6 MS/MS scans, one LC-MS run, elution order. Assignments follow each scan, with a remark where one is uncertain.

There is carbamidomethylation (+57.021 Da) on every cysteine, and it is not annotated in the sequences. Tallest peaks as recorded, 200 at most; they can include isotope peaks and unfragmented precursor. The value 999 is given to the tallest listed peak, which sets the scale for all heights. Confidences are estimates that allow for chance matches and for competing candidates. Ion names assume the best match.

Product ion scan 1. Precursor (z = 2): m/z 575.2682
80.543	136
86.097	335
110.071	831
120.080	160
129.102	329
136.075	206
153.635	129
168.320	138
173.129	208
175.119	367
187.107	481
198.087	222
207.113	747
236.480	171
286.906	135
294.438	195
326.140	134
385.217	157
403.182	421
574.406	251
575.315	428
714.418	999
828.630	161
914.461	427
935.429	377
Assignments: none made
Proposed sequence: none found

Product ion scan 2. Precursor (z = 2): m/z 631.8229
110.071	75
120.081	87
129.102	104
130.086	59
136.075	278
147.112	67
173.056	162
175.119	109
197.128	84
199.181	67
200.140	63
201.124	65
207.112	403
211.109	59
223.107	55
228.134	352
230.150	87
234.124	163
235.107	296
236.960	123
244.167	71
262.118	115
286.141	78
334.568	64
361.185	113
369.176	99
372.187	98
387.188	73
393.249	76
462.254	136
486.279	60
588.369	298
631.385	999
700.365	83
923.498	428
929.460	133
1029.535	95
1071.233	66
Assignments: y1 +K = 147.112, y3 +FV = 393.249, y6 +SGY = 700.365, b2 +AY = 235.107, y1-H2O = 129.102, y1-NH3 = 130.086, a2 = 207.112, immonium F = 120.081, immonium Y = 136.075
Proposed sequence: AYVTQSGYFVK (prob. 85%)
Calculated mass: 1261.6343 Da; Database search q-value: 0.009

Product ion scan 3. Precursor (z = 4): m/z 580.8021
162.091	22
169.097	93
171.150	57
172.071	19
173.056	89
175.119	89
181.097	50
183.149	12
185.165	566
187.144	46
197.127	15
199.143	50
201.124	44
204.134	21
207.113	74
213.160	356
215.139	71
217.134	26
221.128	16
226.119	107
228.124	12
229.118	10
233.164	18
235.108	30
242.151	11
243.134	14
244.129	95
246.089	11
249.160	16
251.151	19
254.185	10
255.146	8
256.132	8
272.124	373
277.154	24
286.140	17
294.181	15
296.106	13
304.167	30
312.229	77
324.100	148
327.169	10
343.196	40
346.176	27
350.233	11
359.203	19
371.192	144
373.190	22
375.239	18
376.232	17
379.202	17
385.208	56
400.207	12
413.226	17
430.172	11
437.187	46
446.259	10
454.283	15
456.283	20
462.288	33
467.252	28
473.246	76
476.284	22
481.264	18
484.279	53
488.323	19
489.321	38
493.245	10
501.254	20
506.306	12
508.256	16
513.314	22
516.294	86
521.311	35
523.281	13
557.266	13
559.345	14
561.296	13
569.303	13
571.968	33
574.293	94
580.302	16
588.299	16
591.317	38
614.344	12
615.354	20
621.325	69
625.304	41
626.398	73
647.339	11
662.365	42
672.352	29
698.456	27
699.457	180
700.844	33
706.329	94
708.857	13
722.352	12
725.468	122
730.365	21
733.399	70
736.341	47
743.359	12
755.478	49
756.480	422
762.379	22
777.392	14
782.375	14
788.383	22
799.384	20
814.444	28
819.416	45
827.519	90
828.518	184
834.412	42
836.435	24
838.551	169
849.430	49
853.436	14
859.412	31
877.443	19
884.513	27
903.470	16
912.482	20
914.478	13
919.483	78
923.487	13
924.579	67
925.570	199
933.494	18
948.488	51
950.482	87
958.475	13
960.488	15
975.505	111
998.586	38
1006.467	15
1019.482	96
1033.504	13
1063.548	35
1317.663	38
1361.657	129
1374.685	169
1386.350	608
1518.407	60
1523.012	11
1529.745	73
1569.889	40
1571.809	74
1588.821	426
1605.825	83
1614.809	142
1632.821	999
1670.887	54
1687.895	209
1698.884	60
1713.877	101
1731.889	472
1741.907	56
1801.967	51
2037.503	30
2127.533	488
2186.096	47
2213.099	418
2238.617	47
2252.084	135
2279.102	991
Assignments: none made
Proposed sequence: no peptide assigned

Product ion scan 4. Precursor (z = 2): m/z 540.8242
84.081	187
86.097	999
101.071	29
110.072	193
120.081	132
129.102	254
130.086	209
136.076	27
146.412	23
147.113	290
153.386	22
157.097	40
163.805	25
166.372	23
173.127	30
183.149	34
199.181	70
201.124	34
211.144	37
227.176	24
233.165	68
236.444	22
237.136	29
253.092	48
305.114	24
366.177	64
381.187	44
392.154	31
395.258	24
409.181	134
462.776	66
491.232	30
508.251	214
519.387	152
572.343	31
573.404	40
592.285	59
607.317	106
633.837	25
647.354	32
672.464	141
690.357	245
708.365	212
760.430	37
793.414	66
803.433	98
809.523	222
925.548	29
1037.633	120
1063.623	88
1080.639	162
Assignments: none made
Proposed sequence: no confident match

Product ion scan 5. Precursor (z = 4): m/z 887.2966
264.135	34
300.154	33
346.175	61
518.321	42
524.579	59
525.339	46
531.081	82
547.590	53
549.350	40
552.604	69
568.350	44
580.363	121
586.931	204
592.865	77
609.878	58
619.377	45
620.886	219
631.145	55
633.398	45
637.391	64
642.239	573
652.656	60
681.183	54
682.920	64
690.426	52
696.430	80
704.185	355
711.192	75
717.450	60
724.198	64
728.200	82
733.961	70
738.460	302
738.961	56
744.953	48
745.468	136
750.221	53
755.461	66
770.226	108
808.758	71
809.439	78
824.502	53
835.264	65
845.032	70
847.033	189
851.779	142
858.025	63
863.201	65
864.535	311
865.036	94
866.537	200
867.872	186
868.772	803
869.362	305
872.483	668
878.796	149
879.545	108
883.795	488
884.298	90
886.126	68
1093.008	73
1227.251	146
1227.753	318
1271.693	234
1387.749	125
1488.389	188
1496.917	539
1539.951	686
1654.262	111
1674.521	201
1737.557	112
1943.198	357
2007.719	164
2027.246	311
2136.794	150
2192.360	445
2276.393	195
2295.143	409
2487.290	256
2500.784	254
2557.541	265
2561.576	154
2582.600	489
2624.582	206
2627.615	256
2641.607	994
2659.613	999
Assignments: none made
Proposed sequence: unassigned

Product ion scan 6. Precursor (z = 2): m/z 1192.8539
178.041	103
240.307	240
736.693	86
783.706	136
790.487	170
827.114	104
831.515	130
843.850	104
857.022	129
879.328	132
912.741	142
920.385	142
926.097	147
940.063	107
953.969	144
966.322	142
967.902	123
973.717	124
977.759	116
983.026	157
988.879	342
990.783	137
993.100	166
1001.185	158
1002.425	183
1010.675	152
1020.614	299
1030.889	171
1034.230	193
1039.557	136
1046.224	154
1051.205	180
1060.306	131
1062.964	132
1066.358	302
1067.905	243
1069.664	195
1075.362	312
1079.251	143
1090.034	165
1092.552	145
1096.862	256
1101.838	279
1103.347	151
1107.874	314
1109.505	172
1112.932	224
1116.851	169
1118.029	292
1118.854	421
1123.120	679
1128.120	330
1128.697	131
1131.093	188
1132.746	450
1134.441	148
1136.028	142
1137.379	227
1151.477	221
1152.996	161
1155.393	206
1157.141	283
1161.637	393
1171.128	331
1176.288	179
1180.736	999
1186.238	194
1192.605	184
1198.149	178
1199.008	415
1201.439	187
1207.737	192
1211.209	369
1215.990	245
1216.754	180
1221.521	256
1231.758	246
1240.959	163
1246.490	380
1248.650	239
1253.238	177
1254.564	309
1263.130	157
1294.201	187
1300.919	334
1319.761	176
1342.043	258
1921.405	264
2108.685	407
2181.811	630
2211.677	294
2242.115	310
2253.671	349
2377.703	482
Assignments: none made
Proposed sequence: no peptide assigned

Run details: organism=Rattus norvegicus. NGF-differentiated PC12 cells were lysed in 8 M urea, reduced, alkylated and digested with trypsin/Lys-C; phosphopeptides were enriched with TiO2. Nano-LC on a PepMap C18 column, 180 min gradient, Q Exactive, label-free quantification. Cleaved with trypsin. Data acquired on Q Exactive.